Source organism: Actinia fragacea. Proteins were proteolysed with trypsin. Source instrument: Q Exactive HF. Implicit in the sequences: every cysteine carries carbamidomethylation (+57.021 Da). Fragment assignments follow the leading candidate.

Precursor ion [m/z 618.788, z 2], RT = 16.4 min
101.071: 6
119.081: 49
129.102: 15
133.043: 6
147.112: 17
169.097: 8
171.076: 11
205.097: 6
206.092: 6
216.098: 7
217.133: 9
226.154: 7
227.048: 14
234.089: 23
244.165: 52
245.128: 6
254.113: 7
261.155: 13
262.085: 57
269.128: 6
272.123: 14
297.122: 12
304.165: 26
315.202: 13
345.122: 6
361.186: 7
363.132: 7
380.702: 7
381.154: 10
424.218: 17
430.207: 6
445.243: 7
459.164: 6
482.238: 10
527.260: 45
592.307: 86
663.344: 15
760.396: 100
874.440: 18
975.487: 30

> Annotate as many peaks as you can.
129.102 y1-H2O, 133.043 C(cam) immonium, 147.112 y1, 169.097 internal PA, 216.098 internal TN, 234.089 a2, 261.155 y3, 262.085 b2, 345.122 b3-H2O, 363.132 b3, 380.702 y8^2, 424.218 y4, 459.164 b4-H2O, 592.307 y6, 663.344 y7, 760.396 y8, 874.440 y9, 975.487 y10

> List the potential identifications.
* TCTNPAPAYGGK [confident]

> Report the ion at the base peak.
Peak m/z 760.396 -> y8: the last 8 residues (PAPAYGGK), charge 1+.

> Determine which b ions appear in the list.
b2 and b3.